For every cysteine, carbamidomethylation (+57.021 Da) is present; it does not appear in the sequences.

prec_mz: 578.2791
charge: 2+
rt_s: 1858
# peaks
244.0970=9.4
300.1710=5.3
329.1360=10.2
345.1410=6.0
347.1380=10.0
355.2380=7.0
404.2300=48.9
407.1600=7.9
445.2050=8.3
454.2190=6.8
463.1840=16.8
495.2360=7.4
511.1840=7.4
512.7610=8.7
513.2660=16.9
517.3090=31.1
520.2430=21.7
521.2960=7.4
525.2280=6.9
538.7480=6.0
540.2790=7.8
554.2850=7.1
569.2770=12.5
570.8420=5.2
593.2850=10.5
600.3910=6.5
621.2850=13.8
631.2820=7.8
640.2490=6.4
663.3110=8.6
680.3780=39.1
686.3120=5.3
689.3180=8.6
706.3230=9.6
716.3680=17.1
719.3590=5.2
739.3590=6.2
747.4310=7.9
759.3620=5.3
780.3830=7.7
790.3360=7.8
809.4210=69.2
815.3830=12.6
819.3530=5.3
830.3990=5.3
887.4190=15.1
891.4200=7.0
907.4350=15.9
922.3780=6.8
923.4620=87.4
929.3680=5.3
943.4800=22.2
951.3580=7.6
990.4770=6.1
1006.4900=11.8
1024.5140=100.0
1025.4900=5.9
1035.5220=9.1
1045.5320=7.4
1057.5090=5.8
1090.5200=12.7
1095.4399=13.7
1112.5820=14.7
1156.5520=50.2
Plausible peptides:
1. MTNEYIWAK (confidence 0.99)
Modifications: none
Molecular formula: C53H78N12O15S
Cleavages seen: 6 of 8
Order not shown by the fragments: W7-K9
Fragment assignments:
  300.1710 int(IW)
  345.1410 int(TNE)
  347.1380 b3
  404.2300 y3
  407.1600 int(NEY)
  512.7610 y8^2
  517.3090 y4
  520.2430 int(NEYI)
  569.2770 precursor-H2O^2
  680.3780 y5
  809.4210 y6
  923.4620 y7
  1006.4900 y8-H2O
  1024.5140 y8

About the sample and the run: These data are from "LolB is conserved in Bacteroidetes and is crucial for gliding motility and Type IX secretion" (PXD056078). Source species: Flavobacterium johnsoniae. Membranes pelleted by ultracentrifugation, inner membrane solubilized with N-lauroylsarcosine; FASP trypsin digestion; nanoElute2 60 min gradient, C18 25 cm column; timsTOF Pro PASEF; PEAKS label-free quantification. Proteins were proteolysed with trypsin. Instrument for these spectra: timsTOF Pro.